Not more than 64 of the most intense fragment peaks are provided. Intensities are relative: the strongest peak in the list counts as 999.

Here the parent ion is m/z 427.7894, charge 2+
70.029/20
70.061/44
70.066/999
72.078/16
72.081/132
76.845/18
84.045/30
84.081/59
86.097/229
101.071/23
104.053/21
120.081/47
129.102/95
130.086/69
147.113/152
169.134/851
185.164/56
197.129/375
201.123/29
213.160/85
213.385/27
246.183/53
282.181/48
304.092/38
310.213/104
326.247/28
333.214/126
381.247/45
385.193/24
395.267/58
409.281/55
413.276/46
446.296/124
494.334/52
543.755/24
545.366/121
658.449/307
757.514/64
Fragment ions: 147.11 (y1), 246.18 (y2), 333.21 (y3), 446.30 (y4), 545.37 (y5), 658.45 (y6), 757.51 (y7), 197.13 (b2), 310.21 (b3), 409.28 (b4), 129.10 (y1-H2O), 130.09 (y1-NH3), 169.13 (a2), 185.16 (int. VL-CO), 201.12 (int. LS), 213.16 (int. VL), 326.25 (int. LVL), 413.28 (int. LVLS), 70.07 (immonium P), 72.08 (immonium V), 84.08 (immonium K-NH3), 86.10 (immonium L/I)
Interpretation: PVLVLSVK - 0.99
Modified residues: none | Share of listed intensity explained: 89% | Protein: Nucleotide-binding universal stress protein, UspA family (SAMN05192540_1012, A0A1H4KMU6) | Observed mass: 853.564 Da

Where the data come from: Sample species: Maribacter sp. MAR_2009_72. Proteins were cut into peptides with trypsin. Setup: Q Exactive HF, HCD.